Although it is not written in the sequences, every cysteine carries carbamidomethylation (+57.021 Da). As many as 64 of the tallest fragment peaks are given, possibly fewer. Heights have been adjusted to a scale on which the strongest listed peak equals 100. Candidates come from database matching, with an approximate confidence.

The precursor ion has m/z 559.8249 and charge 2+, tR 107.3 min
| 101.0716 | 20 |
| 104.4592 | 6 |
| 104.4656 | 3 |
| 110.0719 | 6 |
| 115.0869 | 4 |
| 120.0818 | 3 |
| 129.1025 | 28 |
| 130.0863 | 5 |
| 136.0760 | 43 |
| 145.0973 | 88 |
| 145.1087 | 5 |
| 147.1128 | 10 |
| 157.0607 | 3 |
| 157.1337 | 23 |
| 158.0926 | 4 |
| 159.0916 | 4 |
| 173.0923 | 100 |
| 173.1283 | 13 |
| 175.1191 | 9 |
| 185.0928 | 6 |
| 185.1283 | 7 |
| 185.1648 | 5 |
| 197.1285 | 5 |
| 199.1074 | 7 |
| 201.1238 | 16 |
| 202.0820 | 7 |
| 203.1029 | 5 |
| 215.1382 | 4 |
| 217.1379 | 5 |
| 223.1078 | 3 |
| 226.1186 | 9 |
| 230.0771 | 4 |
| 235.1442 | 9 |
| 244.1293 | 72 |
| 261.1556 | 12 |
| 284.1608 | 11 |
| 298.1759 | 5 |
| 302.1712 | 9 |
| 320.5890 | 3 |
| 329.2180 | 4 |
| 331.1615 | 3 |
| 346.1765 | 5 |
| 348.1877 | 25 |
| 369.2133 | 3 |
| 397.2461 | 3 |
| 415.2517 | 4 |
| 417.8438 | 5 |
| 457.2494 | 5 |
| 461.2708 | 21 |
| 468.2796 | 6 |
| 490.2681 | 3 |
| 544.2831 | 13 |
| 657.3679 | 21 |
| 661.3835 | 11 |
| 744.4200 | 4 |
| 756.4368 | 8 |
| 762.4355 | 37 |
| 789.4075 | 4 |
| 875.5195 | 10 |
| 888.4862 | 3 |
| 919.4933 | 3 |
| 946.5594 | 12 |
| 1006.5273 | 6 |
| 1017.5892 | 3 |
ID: TAAITTVLSNK, probability 0.99
Modifications: none; Monoisotopic mass: 1117.6343 Da; Intensity explained: 70%; Bonds covered: 9 of 10; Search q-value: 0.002; From protein: Elongation factor Tu (tuf1, Q79G84); Protein positions: 29-39; Cleavage: one end was not made by the enzyme; Residues whose order the peaks leave open: T6-V7
Fragment annotation: 129.1025: y1-H2O; 130.0863: y1-NH3; 145.0973: a2; 147.1128: y1; 157.1337: internal-AI-CO; 173.0923: b2; 173.1283: internal-TV-CO; 185.0928: internal-TT-H2O; 185.1283: internal-AI; 197.1285: internal-IT-H2O; 201.1238: internal-TV; 202.0820: internal-SN; 203.1029: internal-TT; 215.1382: internal-IT; 226.1186: b3-H2O; 244.1293: b3; 261.1556: y2; 284.1608: internal-TTV-H2O; 302.1712: internal-TTV; 331.1615: y3-NH3; 348.1877: y3; 415.2517: internal-ITTV; 461.2708: y4; 661.3835: y6; 744.4200: y7-H2O; 762.4355: y7; 875.5195: y8; 946.5594: y9; 1017.5892: y10

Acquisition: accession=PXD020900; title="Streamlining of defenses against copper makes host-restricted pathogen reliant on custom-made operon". The sample derives from Bordetella bronchiseptica. Sample conditions: material: cells; medium: Stainer-Scholte medium. Digestion of the proteins employed trypsin. Data were collected on Q Exactive.